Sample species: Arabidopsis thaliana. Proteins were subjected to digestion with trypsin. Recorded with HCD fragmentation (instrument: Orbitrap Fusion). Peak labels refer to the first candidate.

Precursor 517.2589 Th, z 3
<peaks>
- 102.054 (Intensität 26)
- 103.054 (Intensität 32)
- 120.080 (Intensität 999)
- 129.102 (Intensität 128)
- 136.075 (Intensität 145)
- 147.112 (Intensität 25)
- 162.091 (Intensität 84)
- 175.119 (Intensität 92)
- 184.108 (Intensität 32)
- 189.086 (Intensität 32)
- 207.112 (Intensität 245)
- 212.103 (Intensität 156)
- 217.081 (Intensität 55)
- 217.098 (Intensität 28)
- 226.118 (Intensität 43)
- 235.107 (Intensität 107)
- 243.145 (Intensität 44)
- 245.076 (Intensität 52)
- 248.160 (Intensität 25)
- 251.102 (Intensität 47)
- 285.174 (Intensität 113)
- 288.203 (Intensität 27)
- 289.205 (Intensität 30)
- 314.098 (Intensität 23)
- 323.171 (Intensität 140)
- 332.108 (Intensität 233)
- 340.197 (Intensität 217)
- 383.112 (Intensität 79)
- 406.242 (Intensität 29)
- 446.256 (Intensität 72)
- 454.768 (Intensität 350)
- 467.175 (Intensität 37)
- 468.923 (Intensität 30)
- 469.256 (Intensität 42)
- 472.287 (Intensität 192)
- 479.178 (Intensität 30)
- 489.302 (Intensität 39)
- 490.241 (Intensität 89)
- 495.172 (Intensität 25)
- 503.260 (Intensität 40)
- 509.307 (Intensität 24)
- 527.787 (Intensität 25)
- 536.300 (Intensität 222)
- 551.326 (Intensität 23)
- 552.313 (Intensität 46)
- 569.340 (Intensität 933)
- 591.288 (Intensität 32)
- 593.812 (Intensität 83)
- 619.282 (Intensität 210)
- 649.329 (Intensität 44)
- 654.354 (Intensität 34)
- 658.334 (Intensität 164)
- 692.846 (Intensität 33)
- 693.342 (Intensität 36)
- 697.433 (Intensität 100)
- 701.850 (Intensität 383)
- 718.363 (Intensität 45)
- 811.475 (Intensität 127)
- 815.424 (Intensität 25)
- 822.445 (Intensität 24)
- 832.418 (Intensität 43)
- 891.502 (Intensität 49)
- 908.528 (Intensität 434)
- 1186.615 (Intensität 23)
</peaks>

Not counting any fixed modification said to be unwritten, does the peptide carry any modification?
No modification to report.

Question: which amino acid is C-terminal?
Arginine, written R.

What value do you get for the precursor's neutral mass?
Multiplying (m/z − 1.00728) by 3 gives a neutral mass of 1548.755 Da.

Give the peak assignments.
102.054 = Imm-E, 120.080 = Imm-F, 136.075 = Imm-Y, 175.119 = y1+, 184.108 = internal PN-CO, 189.086 = internal SE-CO, 207.112 = a2+, 212.103 = internal PN, 217.081 = internal SE, 217.098 = b2-H2O+, 235.107 = b2+, 243.145 = internal NK, 245.076 = internal ED, 285.174 = y5++, 314.098 = internal SED-H2O, 332.108 = internal SED, 340.197 = internal PNK, 406.242 = y7++, 446.256 = y8-NH3++, 454.768 = y8++, 472.287 = y4+, 479.178 = b4+, 495.172 = internal SEDY, 503.260 = internal YPNK, 527.787 = y9-NH3++, 536.300 = y9++, 551.326 = y5-H2O+, 552.313 = y5-NH3+, 569.340 = y5+, 593.812 = y10++, 649.329 = y11-H2O++, 658.334 = y11++, 692.846 = y12-H2O++, 693.342 = y12-NH3++, 697.433 = y6+, 701.850 = y12++, 811.475 = y7+, 891.502 = y8-NH3+, 908.528 = y8+, 1186.615 = y10+

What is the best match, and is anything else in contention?
FSEDYPNKPPTVR (0.99)

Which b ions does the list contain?
b2 and b4.

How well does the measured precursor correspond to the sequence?
The calculated m/z equals 517.2597; accordingly, the error equals -1.5 ppm.